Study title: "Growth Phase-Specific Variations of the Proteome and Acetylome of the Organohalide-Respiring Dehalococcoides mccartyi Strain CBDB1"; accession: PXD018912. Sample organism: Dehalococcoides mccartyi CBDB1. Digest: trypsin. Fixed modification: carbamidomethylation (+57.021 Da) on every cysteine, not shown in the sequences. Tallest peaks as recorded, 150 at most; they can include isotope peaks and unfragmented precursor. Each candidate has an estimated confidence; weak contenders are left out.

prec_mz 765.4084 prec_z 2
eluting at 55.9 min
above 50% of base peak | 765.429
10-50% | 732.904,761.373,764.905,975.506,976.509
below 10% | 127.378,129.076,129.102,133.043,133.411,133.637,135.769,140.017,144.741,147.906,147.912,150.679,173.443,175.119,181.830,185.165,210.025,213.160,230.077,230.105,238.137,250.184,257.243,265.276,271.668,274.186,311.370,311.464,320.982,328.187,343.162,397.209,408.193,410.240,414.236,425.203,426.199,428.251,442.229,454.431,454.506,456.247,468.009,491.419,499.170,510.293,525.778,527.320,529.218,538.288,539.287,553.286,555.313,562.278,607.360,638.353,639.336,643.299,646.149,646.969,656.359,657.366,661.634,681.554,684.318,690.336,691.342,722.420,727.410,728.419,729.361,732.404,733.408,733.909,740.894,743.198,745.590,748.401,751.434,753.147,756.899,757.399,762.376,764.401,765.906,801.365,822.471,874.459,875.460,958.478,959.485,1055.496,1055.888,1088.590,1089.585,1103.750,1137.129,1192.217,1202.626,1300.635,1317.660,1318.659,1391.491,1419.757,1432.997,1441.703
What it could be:
1. VIDNITLAQCQVR (very high)
Modifications: only the fixed ones | Intensity explained: 41% | Backbone bonds with an ion: 10 of 12 | Organism: Dehalococcoides mccartyi | Observed mass: 1528.802 Da | Stretches of unproven order: V1-I2, C10-Q11
Ions assigned:
m/z 975.506: y(8)
m/z 761.373: y(6)
m/z 976.509: y(8) isotope
m/z 874.459: y(7)
m/z 1317.660: y(11)
m/z 442.229: b(4)
m/z 185.165: a(2)
m/z 690.336: y(5)
m/z 1318.659: y(11) isotope
m/z 1088.590: y(9)
m/z 555.313: b(5)
m/z 562.278: y(4)
m/z 875.460: y(7) isotope
m/z 175.119: y(1)
m/z 343.162: int IDN
m/z 527.320: a(5)
m/z 756.899: prec-NH3 2+
m/z 213.160: b(2)
m/z 1202.626: y(10)
m/z 762.376: y(6) isotope
m/z 691.342: y(5) isotope
m/z 538.288: b(5)-NH3
m/z 230.077: int DN
m/z 958.478: y(8)-NH3
m/z 425.203: b(4)-NH3
m/z 757.399: prec-NH3 2+ isotope
m/z 456.247: int IDNI
m/z 539.287: b(5)-NH3 isotope
m/z 639.336: b(6)-NH3
m/z 751.434: b(7)-H2O
m/z 656.359: b(6)
m/z 638.353: b(6)-H2O
m/z 274.186: y(2)
m/z 657.366: b(6) isotope
m/z 959.485: y(8)-NH3 isotope
m/z 1089.585: y(9) isotope
m/z 822.471: b(8)-H2O
m/z 328.187: b(3)
m/z 1300.635: y(11)-NH3
m/z 414.236: a(4)
m/z 133.043: imm C(cam)